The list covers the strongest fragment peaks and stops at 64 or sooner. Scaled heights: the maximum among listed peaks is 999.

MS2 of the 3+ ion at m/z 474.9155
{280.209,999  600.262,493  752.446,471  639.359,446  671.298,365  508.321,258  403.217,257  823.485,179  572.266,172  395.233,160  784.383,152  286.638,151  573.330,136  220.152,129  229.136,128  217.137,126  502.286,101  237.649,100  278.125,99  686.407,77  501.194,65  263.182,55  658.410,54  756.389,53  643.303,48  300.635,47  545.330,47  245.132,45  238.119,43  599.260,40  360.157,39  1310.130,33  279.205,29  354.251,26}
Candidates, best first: {"R(+6)GS(ph)NVALMLDVR(+6)": "99%"}
Elemental formula: C43[13C]12H100N19O20PS
Error: -0.4 ppm
Explained intensity: 84%
Backbone bonds with an ion: 8 of 11
From protein: Tyrosine-protein phosphatase non-receptor type 7 (PTPN7, P35236)
Protein positions: 42-53
Species: Homo sapiens
Measured neutral mass: 1421.725 Da
Peak labels: 280.209 = y2 +VR(+6), 395.233 = y3 +D, 508.321 = y4 +L, 639.359 = y5 +M, 752.446 = y6 +L, 823.485 = y7 +A, 220.152 = b2 +R(+6)G, 501.194 = b4 +S(ph)N, 600.262 = b5 +V, 300.635 = b5 2+, 671.298 = b6 +A, 784.383 = b7 +L, 263.182 = y2-NH3, 403.217 = b4-H3PO4, 502.286 = b5-H3PO4, 686.407 = b7-H3PO4, 572.266 = a5, 643.303 = a6, 756.389 = a7, 217.137 = LM-CO internal, 245.132 = LM internal, 360.157 = MLD internal

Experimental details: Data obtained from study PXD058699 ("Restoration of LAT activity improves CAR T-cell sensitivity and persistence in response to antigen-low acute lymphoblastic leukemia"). The sample was taken from Homo sapiens. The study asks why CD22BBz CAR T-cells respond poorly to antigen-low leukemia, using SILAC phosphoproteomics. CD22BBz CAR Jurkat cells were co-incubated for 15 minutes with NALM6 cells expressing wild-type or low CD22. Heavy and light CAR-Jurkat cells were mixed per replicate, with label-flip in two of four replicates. Protease for the digest: trypsin. MS/MS acquired on Q Exactive HF-X. The peak lists were processed by MaxQuant, which moves fragments of known charge to their 1+ m/z.